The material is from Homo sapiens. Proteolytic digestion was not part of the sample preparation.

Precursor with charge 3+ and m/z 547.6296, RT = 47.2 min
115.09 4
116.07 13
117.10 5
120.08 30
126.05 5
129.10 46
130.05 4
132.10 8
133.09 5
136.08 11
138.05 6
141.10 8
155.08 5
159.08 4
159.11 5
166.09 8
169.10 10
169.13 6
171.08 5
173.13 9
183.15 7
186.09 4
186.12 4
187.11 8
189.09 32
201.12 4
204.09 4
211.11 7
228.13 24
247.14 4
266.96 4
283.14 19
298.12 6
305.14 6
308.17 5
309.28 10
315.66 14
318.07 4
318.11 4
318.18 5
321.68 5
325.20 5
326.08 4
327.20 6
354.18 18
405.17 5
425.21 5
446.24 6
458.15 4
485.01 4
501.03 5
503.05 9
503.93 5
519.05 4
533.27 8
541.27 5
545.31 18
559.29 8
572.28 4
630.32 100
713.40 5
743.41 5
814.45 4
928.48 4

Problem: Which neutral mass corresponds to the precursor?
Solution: Neutral mass = 3 × (m/z − 1.00728) = 1639.867 Da.

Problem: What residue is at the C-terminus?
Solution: It is alanine (A).

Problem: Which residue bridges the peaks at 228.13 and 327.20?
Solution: Gap of 99.07 observed, consistent with residue mass 99.07 for valine (V).

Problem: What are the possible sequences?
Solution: VQVFAPANALPARSEA
Conf.: 99%

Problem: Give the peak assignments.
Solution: {"120.08": "immonium F", "211.11": "b2-NH3", "228.13": "b2", "283.14": "int. PAN", "315.66": "y6(2+)", "318.18": "int. VFA", "325.20": "int. PAR", "327.20": "b3", "354.18": "int. APAN", "446.24": "int. QVFA", "533.27": "y5", "541.27": "int. PARSE", "545.31": "b5", "630.32": "y6", "713.40": "b7", "743.41": "y7", "814.45": "y8", "928.48": "y9"}

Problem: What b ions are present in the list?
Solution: b2, b3, b5 and b7.

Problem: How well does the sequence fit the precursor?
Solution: The mass error is -0.8 ppm, as the calculated m/z is 547.6300.

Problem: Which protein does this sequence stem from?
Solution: Phosphoinositide-3-kinase-interacting protein 1 (PIK3IP1, Q96FE7), residues 128 to 143.

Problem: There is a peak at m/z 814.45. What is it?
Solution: The signal at m/z 814.45 is annotated y8: the last 8 residues (ALPARSEA), charge 1+.